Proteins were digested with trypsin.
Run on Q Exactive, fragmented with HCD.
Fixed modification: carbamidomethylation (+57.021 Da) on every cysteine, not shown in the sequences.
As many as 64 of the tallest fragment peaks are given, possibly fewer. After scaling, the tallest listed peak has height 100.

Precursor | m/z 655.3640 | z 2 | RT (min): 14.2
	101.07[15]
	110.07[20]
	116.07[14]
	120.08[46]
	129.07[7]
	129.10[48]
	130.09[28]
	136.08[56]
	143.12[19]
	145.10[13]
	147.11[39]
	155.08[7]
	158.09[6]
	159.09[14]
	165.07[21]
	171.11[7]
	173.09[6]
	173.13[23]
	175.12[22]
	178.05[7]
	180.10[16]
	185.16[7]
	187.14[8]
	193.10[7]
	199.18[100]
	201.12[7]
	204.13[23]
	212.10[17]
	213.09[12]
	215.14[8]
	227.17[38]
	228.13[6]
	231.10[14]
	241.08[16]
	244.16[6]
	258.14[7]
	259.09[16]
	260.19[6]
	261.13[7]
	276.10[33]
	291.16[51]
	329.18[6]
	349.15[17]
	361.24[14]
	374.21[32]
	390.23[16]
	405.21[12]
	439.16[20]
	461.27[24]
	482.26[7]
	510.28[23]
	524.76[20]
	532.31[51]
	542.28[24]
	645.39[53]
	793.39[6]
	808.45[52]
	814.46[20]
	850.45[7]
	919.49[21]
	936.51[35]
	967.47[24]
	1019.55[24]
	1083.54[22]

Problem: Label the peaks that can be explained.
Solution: 101.07 immonium Q, 129.10 y1-H2O, 130.09 y1-NH3, 136.08 immonium Y, 143.12 int. AV-CO, 147.11 y1, 171.11 int. AV, 199.18 a2, 204.13 y2, 227.17 b2, 258.14 y6-NH3 2+, 261.13 int. IM(ox), 276.10 int. M(ox)Q, 291.16 y3, 329.18 int. AAVS, 374.21 b3, 390.23 y4, 405.21 int. QYI, 439.16 int. M(ox)QY, 461.27 y5, 532.31 y6, 542.28 y10 2+, 645.39 y7, 808.45 y8, 919.49 y9-NH3, 936.51 y9, 1019.55 b9, 1083.54 y10

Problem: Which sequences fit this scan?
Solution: LIM(ox)QYIAAVSGK
Chance of being right: 0.99

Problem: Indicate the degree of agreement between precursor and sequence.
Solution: Calculated m/z 655.3629 implies an error of +1.7 ppm.

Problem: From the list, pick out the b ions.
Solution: b2, b3 and b9.

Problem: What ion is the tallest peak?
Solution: You are looking at a2 at m/z 199.18, which corresponds to the first 2 residues (LI), charge 1+, minus CO.

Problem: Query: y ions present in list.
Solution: y1, y2, y3, y4, y5, y6, y7, y8, y9 and y10.